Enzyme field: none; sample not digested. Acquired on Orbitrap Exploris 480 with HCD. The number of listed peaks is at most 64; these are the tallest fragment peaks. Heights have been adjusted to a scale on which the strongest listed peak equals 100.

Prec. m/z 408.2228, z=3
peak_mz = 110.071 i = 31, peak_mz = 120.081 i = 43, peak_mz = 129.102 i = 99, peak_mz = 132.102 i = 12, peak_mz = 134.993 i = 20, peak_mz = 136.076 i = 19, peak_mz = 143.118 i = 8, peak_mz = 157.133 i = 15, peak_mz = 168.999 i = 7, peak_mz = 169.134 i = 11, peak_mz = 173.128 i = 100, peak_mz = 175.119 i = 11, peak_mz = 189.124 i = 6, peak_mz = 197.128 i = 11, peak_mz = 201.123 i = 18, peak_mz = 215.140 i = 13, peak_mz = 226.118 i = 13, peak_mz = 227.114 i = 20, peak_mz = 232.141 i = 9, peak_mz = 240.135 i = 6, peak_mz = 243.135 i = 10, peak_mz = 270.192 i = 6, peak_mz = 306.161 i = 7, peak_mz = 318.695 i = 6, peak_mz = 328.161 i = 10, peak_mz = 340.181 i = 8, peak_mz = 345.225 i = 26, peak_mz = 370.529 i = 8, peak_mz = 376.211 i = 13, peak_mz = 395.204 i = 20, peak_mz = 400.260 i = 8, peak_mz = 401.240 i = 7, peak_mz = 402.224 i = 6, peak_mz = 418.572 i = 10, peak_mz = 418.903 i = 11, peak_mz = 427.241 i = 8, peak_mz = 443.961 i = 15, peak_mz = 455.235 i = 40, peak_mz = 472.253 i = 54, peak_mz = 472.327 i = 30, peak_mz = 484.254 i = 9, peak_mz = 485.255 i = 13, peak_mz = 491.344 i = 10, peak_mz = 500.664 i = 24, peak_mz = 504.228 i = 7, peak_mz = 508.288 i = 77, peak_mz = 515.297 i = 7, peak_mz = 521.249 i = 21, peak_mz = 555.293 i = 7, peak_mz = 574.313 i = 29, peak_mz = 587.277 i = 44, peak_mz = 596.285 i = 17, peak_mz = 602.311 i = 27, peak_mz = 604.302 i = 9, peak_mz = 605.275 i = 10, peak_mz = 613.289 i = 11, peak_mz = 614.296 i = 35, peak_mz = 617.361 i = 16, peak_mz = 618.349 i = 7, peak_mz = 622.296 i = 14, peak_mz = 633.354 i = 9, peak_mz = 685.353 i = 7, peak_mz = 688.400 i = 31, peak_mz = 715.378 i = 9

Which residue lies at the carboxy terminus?
L/I = leucine or isoleucine.

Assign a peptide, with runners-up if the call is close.
RISDDKYGRI
Posterior probability: 99%

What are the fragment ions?
| m/z | ion |
|---|---|
| 132.102 | y1+ |
| 136.076 | immonium Y |
| 270.192 | b2+ |
| 318.695 | y5++ |
| 345.225 | y3+ |
| 376.211 | y6++ |
| 402.224 | p-H2O+++ |
| 472.253 | b4+ |
| 508.288 | y4+ |
| 587.277 | b5+ |
| 715.378 | b6+ |

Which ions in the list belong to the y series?
y1, y3, y4, y5 and y6.

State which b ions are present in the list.
b2, b4, b5 and b6.

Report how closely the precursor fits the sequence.
Expected m/z 408.2228; deviation 0.0 ppm.